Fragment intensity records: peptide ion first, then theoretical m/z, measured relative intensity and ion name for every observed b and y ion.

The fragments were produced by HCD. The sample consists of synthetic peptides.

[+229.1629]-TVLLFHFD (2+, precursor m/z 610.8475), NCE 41
281.1132; 40 <y2> | 331.2179; 120 <b1> | 418.1721; 70 <y3> |
430.2863; 340 <b2> | 543.3704; 909 <b3> | 656.4544; 999 <b4> |
803.5228; 290 <b5>

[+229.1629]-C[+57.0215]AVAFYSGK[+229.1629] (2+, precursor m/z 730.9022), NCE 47
376.2757; 130 <y1> | 390.2009; 999 <b1> | 433.2972; 130 <y2> |
461.2380; 729 <b2> | 520.3292; 170 <y3> | 560.3064; 480 <b3> |
631.3435; 310 <b4> | 683.3926; 70 <y4> | 778.4119; 70 <b5> |
830.4610; 30 <y5> | 901.4981; 30 <y6>

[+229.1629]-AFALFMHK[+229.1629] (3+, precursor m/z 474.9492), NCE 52
257.1710; 120 <y2^2+> | 301.2073; 689 <b1> | 376.2757; 529 <y1> |
448.2757; 999 <b2> | 513.3347; 140 <y2> | 519.3129; 859 <b3> |
632.3969; 140 <b4> | 644.3751; 20 <y3>

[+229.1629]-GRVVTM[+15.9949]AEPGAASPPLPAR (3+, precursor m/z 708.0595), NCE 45
172.1080; 50 <y3^2+> | 175.1190; 629 <y1> | 222.1500; 300 <b2^2+> |
246.1561; 40 <y2> | 271.6842; 50 <b3^2+> | 277.1765; 50 <y5^2+> |
287.1917; 50 <b1> | 321.2184; 40 <b4^2+> | 325.7029; 130 <y6^2+> |
343.2088; 529 <y3> | 371.7423; 200 <b5^2+> | 443.2928; 140 <b2> |
445.2600; 130 <b6^2+> | 456.2929; 120 <y4> | 480.7785; 40 <b7^2+> |
542.3612; 50 <b3> | 545.2999; 180 <b8^2+> | 553.3456; 699 <y5> |
593.8262; 30 <b9^2+> | 622.3370; 160 <b10^2+> | 641.4296; 70 <b4> |
650.3984; 999 <y6> | 657.8555; 100 <b11^2+> | 693.3741; 40 <b12^2+> |
736.8901; 20 <b13^2+> | 737.4304; 370 <y7> | 742.4773; 100 <b5> |
808.4676; 519 <y8> | 879.5047; 310 <y9> | 889.5127; 20 <b6> |
936.5261; 410 <y10> | 960.5498; 20 <b7> | 1033.5789; 879 <y11> |
1089.5924; 70 <b8> | 1162.6215; 50 <y12> | 1233.6586; 80 <y13>

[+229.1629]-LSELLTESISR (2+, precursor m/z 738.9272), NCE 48
175.1190; 889 <y1> | 262.1510; 240 <y2> | 296.1585; 20 <y5^2+> |
343.2543; 519 <b1> | 375.2350; 80 <y3> | 430.2863; 320 <b2> |
462.2671; 420 <y4> | 559.3289; 999 <b3> | 591.3097; 50 <y5> |
672.4130; 679 <b4> | 692.3574; 50 <y6> | 785.4970; 250 <b5> |
805.4414; 50 <y7> | 886.5447; 80 <b6> | 918.5255; 70 <y8> |
1015.5873; 40 <b7> | 1047.5681; 20 <y9> | 1102.6193; 20 <b8> |
1134.6001; 60 <y10> | 1302.7355; 40 <b10>